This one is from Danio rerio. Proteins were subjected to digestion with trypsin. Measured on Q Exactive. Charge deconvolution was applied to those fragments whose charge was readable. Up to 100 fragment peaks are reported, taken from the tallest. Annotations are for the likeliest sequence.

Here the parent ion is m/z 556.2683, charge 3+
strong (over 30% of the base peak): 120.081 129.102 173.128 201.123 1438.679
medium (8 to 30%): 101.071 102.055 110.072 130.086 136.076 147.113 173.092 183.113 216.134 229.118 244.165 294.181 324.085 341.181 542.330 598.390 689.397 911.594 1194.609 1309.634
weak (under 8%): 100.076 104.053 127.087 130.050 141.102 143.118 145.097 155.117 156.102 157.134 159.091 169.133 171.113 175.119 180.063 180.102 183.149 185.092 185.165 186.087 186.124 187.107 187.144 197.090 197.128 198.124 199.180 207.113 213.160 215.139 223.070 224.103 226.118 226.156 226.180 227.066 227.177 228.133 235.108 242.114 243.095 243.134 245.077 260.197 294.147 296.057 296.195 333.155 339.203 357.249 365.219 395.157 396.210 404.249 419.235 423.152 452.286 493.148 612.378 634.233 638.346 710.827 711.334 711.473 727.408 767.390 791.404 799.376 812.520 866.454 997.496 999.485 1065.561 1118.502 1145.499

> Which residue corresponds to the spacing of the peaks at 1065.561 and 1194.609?
Here the gap is 129.048, a match for glutamate (E) with its residue mass of 129.043.

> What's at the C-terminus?
K, that is, lysine.

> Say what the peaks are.
y1 +K 147.11
y2 +F 294.18
y3 +A 365.22
y3^2+ 183.11
y6^2+ +TSQ 341.18
y7^2+ +R 419.24
y9 +LD 1065.56
y10 +E 1194.61
y11 +D 1309.63
y12 +E 1438.68
b2 +DL 229.12
y1-H2O 129.10
y1-NH3 130.09
y12-NH3^2+ 711.33
a2 201.12
internal LE-CO 215.14
internal ED-H2O 227.07
internal LE 243.13
internal ED 245.08
imm(Q) 101.07
imm(E) 102.06
imm(F) 120.08

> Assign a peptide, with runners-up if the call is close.
  DLEDELDRTSQAFK, 99%

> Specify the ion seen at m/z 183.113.
m/z 183.113 represents y3^2+, namely the last 3 residues (AFK), charge 2+.

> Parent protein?
CTAGE family member 5 precursor (mia2, A0AB13AB75), residues 2290 to 2303.